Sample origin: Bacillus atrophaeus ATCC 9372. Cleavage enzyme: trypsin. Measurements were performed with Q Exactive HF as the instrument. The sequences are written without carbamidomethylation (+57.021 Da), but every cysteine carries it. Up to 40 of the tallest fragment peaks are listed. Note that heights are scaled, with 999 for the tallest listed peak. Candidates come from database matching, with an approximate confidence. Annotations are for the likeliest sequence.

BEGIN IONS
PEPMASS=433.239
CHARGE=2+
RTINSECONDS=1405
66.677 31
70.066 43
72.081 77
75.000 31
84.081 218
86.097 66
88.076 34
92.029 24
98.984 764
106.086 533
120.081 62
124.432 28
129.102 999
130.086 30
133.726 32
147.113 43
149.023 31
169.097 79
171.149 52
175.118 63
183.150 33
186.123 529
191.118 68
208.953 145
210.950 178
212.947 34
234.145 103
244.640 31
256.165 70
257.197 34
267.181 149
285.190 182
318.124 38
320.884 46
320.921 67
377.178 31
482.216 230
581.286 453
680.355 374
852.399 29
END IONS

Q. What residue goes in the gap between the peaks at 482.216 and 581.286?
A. A gap of 99.070 fits valine (V), residue mass 99.068.

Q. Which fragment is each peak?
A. y1 = 175.118 | y3 = 482.216 | y4 = 581.286 | y5 = 680.355 | b2 = 186.123 | b3 = 285.190 | y2-17 = 318.124 | b2-17 = 169.097 | b3-18 = 267.181 | a3 = 257.197 | imm(V) = 72.081 | imm(K-17) = 84.081 | imm(F) = 120.081

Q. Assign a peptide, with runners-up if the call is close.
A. GKVVFCR (firm)

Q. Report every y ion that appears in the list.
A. y1, y3, y4 and y5.

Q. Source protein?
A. Phosphoglycerate kinase (pgk, A0ABM5M189), residues 13 to 19.